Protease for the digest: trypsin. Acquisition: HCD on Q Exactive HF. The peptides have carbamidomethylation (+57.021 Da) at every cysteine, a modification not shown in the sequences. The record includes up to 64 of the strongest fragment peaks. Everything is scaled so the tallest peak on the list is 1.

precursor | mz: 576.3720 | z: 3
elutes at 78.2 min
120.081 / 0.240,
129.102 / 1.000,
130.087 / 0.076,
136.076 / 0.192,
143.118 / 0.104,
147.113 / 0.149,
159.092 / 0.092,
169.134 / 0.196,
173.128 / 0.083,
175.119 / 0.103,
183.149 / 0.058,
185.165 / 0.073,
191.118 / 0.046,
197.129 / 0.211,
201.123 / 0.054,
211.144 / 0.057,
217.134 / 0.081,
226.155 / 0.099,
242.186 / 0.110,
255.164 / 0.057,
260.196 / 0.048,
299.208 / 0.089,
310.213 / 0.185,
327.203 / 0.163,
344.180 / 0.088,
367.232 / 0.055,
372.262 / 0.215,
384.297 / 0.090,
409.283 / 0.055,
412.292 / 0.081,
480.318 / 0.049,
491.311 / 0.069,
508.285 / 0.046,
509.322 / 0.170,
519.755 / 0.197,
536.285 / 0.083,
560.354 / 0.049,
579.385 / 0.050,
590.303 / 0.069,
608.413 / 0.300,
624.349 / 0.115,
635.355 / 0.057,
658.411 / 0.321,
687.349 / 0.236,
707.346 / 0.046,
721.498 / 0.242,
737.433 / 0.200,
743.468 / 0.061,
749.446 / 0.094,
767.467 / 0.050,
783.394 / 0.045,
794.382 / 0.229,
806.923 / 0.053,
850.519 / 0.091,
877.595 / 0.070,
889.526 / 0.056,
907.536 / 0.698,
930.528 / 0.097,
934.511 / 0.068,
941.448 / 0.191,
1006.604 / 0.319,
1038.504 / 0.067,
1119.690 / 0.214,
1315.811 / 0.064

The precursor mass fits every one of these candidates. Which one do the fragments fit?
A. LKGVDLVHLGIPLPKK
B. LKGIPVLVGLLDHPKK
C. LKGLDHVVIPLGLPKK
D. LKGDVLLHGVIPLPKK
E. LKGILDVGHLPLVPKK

Candidate B, LKGIPVLVGLLDHPKK. Matched b and y ion counts: 5 for A, 20 for B, 8 for C, 5 for D and 8 for E.

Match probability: 0.99
Peaks accounted for:
y1-H2O: 129.102
y1-NH3: 130.087
y1: 147.113
int PV-CO: 169.134
int IP-CO: 183.149
int PV: 197.129
int IP: 211.144
int PK: 226.155
b2: 242.186
y4^2: 255.164
b3: 299.208
int IPV: 310.213
int GIPV: 367.232
y3: 372.262
a4: 384.297
int PVLV: 409.283
b4: 412.292
y4-H2O: 491.311
y4: 509.322
y10^2: 560.354
int PVLVGL: 579.385
b6: 608.413
y5: 624.349
y12^2: 658.411
b7: 721.498
y6: 737.433
y14^2: 743.468
y7: 850.519
b9: 877.595
y8-H2O: 889.526
y8: 907.536
y9: 1006.604
y10: 1119.690
y12: 1315.811